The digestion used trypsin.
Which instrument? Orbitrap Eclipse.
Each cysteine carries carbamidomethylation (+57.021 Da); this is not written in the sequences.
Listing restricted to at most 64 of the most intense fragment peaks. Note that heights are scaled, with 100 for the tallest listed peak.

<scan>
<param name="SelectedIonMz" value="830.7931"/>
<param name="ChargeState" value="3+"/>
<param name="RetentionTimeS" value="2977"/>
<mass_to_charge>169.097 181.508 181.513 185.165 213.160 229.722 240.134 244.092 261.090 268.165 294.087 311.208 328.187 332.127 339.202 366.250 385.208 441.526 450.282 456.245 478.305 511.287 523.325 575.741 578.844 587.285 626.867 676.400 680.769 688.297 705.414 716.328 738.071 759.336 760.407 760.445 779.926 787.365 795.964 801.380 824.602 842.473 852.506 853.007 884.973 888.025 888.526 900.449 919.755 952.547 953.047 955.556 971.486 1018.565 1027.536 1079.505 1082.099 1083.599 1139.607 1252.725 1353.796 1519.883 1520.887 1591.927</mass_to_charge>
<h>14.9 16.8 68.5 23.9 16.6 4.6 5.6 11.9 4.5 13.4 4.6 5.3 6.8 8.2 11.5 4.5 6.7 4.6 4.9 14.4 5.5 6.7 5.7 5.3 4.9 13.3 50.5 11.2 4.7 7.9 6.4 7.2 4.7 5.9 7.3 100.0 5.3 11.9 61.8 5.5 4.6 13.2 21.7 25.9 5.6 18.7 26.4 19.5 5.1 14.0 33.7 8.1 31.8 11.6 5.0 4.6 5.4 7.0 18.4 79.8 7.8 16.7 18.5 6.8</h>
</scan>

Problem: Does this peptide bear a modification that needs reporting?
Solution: Negative.

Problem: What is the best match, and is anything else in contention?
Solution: LVDQMEALAPAVPSLLHASSLTVK
Posterior probability: 99%

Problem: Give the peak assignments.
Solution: 760.445 y15^2, 1252.725 y12, 795.964 y16^2, 626.867 y12^2, 971.486 b9, 888.526 y18^2 iso1, 853.007 y17^2 iso1, 185.165 a2, 852.506 y17^2, 900.449 b8, 888.025 y18^2, 1520.887 y15 iso1, 1139.607 y22^2, 1519.883 y15, 213.160 b2, 169.097 AP internal, 456.245 b4, 952.547 y19^2, 268.165 PAV internal, 587.285 b5, 842.473 y8, 244.092 DQ internal, 787.365 b7, 339.202 APAV internal, 676.400 y13^2, 332.127 MEA internal, 955.556 y9, 716.328 b6, 328.187 b3, 385.208 EALA internal, 705.414 y7, 884.973 b17-NH3^2, 240.134 APA internal, 1082.099 y21^2, 261.090 ME internal

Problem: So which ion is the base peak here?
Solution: The peak at m/z 760.445 belongs to y15^2, i.e. the last 15 residues (PAVPSLLHASSLTVK), charge 2+.